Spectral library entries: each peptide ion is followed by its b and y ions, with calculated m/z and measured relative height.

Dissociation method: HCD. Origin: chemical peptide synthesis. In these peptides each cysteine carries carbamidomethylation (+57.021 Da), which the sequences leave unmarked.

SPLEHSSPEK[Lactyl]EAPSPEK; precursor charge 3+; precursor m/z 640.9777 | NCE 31
(147.113 100) y1; (185.092 18) b2; (187.108 2) y3(2+); (276.155 9) y2; (279.150 23) y5(2+); (282.642 1) b5(2+); (298.176 26) b3; (314.669 2) y6(2+); (369.674 2) b7(2+); (373.208 61) y3;
(418.201 7) b8(2+); (427.219 37) b4; (460.240 40) y4; (479.248 16) y8(2+); (482.722 1) b9(2+); (557.293 76) y5; (564.278 13) b5; (582.780 21) b10(2+); (592.296 20) y10(2+); (628.330 47) y6;
(635.812 1) y11(2+); (647.302 20) b11(2+); (651.310 15) b6; (682.820 1) b12(2+); (731.346 9) b13(2+); (738.342 27) b7; (757.373 38) y7; (835.394 1) b8; (868.921 1) y15(2+); (887.910 2) b16(2+);
(917.447 4) y16(2+); (957.489 10) y8; (964.437 15) b9; (1086.531 6) y9; (1164.553 5) b10; (1270.616 1) y11; (1293.596 3) b11; (1357.648 2) y12

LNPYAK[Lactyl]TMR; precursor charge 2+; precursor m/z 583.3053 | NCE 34
(175.119 8) y1; (228.134 17) b2; (304.165 1) y4(2+); (306.159 4) y2; (325.187 1) b3; (339.684 1) y5(2+); (407.207 9) y3; (421.215 3) y6(2+); (469.742 50) y7(2+); (526.763 1) y8(2+);
(607.323 16) y4; (678.360 65) y5; (841.424 53) y6; (938.476 100) y7; (1052.519 3) y8

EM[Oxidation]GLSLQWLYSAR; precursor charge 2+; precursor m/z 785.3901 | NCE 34
(175.119 46) y1; (246.156 6) y2; (277.085 11) b2; (333.188 24) y3; (334.107 15) b3; (447.191 4) b4; (496.251 40) y4; (609.336 29) y5; (795.415 59) y6; (923.473 53) y7;
(1036.557 35) y8; (1123.589 100) y9; (1236.674 10) y10; (1293.695 64) y11

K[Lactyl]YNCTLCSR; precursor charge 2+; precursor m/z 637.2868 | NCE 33
(175.119 30) y1; (262.151 24) y2; (318.660 2) y5(2+); (364.187 40) b2; (455.697 4) y7(2+); (478.230 32) b3; (910.387 100) y7